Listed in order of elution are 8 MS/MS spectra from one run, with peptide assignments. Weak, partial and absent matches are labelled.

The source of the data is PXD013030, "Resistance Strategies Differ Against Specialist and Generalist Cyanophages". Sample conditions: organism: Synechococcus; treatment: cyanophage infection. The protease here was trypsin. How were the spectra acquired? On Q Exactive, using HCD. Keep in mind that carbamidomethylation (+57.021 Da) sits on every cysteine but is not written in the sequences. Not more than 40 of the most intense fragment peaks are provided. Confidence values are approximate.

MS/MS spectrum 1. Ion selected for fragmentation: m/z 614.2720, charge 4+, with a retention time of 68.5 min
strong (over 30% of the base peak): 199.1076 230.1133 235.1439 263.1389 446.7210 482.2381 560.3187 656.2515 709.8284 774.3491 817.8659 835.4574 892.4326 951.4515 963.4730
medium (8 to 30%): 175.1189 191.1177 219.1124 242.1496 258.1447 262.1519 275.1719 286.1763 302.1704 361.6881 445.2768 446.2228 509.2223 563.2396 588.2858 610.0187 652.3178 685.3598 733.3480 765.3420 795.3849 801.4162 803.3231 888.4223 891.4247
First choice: QEKDGDFSEDQSRDEQDAVQK (confidence 90%)
Modified residues: none; Matched intensity: 38%; Observed mass: 2453.059 Da
Matched peaks:
  275.1719 y2
  445.2768 y4
  588.2858 y10²⁺
  652.3178 y11²⁺
  709.8284 y12²⁺
  774.3491 y13²⁺
  817.8659 y14²⁺
  258.1447 y2-NH3
  765.3420 y13-H2O²⁺
  656.2515 b6-NH3
  803.3231 b7-NH3
  230.1133 a2
  610.0187 prec-NH3⁴⁺

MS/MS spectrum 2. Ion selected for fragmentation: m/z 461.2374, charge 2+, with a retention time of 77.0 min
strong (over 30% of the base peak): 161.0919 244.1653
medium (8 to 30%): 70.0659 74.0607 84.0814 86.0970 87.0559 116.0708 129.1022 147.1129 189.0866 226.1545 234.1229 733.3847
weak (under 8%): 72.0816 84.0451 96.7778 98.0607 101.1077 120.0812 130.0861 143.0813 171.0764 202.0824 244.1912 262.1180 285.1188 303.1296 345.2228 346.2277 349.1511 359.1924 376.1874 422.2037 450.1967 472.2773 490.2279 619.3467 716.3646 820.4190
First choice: TSNFIDPK (confidence 98%)
Modified residues: none; Matched intensity: 91%; Observed mass: 920.460 Da
Matched peaks:
  147.1129 y1
  244.1653 y2
  359.1924 y3
  472.2773 y4
  619.3467 y5
  733.3847 y6
  820.4190 y7
  189.0866 b2
  303.1296 b3
  450.1967 b4
  129.1022 y1-H2O
  130.0861 y1-NH3
  226.1545 y2-H2O
  716.3646 y6-NH3
  171.0764 b2-H2O
  285.1188 b3-H2O
  74.0607 a1
  161.0919 a2
  422.2037 a4
  202.0824 int(SN)
  234.1229 int(NF-CO)
  262.1180 int(NF)
  349.1511 int(SNF)
  376.1874 int(FID)
  490.2279 int(NFID)
  70.0659 Imm-P
  84.0814 Imm-K-NH3
  86.0970 Imm-L/I
  87.0559 Imm-N
  101.1077 Imm-K
  120.0812 Imm-F

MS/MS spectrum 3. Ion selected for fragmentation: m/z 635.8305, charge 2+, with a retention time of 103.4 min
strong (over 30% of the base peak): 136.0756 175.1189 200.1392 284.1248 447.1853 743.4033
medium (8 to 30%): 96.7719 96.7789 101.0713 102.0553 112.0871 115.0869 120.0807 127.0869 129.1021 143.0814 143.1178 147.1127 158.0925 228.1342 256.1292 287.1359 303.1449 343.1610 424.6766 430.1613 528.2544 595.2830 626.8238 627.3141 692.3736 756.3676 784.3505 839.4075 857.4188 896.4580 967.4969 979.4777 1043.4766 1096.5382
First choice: [Gln->pyro-Glu]-QPYRPSIAAER (confidence 90%)
Modified residues: cyclisation to pyroglutamate on the N-terminus; Matched intensity: 39%; Observed mass: 1269.646 Da
Matched peaks:
  175.1189 y1
  743.4033 y7
  528.2544 b4
  896.4580 b8
  967.4969 b9
  1096.5382 b10
  158.0925 y1-NH3
  287.1359 y2-NH3
  626.8238 prec-H2O²⁺
  627.3141 prec-NH3²⁺
  101.0713 Imm-Q
  102.0553 Imm-E
  112.0871 Imm-R-NH3
  136.0756 Imm-Y

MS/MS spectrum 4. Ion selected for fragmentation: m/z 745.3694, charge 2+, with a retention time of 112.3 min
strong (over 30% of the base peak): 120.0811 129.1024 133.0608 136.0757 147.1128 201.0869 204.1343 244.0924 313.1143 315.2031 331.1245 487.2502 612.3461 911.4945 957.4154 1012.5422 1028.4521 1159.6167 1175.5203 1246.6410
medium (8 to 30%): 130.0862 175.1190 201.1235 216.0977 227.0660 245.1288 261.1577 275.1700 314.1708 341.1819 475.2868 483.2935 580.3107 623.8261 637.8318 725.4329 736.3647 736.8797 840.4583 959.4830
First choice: DQSFTADLHSAAVK (confidence 99%)
Modified residues: none; Matched intensity: 58%; Observed mass: 1488.724 Da
Matched peaks:
  147.1128 y1
  475.2868 y5
  612.3461 y6
  725.4329 y7
  840.4583 y8
  911.4945 y9
  1012.5422 y10
  1159.6167 y11
  580.3107 y11²⁺
  1246.6410 y12
  623.8261 y12²⁺
  244.0924 b2
  331.1245 b3
  129.1024 y1-H2O
  130.0862 y1-NH3
  227.0660 b2-NH3
  313.1143 b3-H2O
  216.0977 a2
  736.3647 prec-H2O²⁺
  120.0811 Imm-F

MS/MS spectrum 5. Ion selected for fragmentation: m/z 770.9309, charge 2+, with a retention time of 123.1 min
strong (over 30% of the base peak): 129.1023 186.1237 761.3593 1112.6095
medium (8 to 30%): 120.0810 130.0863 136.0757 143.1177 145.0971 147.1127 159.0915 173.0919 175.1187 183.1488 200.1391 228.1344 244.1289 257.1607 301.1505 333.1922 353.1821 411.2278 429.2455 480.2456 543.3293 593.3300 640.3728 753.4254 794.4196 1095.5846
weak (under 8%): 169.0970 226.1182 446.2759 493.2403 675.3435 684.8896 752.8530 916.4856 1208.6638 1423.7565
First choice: TAAGKPVLNQDLWK (confidence 99%)
Modified residues: none; Matched intensity: 65%; Observed mass: 1539.847 Da
Matched peaks:
  147.1127 y1
  333.1922 y2
  446.2759 y3
  916.4856 y7
  1112.6095 y9
  684.8896 y12²⁺
  173.0919 b2
  244.1289 b3
  301.1505 b4
  429.2455 b5
  1095.5846 b11
  1208.6638 b12
  129.1023 y1-H2O
  130.0863 y1-NH3
  226.1182 b3-H2O
  145.0971 a2
  186.1237 int(GK)
  200.1391 int(LN-CO)
  228.1344 int(LN)
  257.1607 int(AGK)
  159.0915 Imm-W

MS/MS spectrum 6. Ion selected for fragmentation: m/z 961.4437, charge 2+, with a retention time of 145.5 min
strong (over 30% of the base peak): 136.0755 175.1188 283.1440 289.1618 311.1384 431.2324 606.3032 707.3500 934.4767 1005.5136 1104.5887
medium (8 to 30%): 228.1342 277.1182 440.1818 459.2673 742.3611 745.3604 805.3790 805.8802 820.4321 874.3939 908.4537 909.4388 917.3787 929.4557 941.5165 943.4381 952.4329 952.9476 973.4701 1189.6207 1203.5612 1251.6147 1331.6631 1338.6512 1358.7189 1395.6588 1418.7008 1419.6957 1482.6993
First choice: YFESGSM[Oxidation]VANLTM[Oxidation]AVNR (confidence 99%)
Modified residues: oxidation on M7 and oxidation on M13; Matched intensity: 73%; Observed mass: 1920.873 Da
Matched peaks:
  175.1188 y1
  289.1618 y2
  459.2673 y4
  606.3032 y5
  707.3500 y6
  820.4321 y7
  934.4767 y8
  1005.5136 y9
  1104.5887 y10
  1251.6147 y11
  1338.6512 y12
  1395.6588 y13
  1482.6993 y14
  311.1384 b2
  440.1818 b3
  917.3787 b8
  941.5165 y9-CH4SO
  1418.7008 y14-CH4SO
  283.1440 a2
  952.4329 prec-H2O²⁺
  228.1342 int(NL)
  277.1182 int(FE)
  136.0755 Imm-Y
  1419.6957 y14-CH4SO iso1

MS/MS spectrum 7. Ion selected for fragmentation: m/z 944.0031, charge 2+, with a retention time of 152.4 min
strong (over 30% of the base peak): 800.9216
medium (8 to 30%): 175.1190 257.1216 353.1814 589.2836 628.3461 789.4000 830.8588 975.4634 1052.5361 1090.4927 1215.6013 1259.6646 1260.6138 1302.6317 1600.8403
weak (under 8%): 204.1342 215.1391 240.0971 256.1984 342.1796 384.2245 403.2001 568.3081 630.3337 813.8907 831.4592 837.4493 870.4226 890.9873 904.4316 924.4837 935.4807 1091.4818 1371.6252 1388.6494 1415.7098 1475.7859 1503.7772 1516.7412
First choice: TGKPPFPPFTLETAQQK (confidence 60%)
Observed mass: 1885.992 Da
Matched peaks:
  1259.6646 y11
  630.3337 y11²⁺
  1503.7772 y13
  1600.8403 y14
  800.9216 y14²⁺
  384.2245 b4
  628.3461 b6
  215.1391 int(TL)
  342.1796 int(PPF)
Probably co-isolated: ELQQQGLDADSIWNNR [z=2] - y1 175.1190, y4 589.2836, y6 789.4000, y7 904.4316, y8 975.4634, y9 1090.4927, y12 1388.6494

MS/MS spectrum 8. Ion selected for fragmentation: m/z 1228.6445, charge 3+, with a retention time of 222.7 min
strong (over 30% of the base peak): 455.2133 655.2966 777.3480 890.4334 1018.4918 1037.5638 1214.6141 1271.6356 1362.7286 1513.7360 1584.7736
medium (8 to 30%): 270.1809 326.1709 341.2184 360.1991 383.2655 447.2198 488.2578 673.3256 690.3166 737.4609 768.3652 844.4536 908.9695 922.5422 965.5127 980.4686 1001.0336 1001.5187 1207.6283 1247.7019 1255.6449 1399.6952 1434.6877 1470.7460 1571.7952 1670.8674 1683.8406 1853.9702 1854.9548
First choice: LGVLPGSLNADPLDPEVELAVANQGPVQLSSDQGQR (confidence 90%)
Modified residues: none; Matched intensity: 73%; Observed mass: 3682.912 Da
Matched peaks:
  360.1991 y3
  488.2578 y4
  690.3166 y6
  777.3480 y7
  890.4334 y8
  1018.4918 y9
  1214.6141 y11
  1271.6356 y12
  1399.6952 y13
  1513.7360 y14
  1584.7736 y15
  1683.8406 y16
  270.1809 b3
  383.2655 b4
  737.4609 b8
  922.5422 b10
  1037.5638 b11
  1247.7019 b13
  1362.7286 b14
  1571.7952 b16-NH3
  1670.8674 b17-NH3
  326.1709 int(DPL)
  341.2184 int(VQL)
  455.2133 int(LDPE)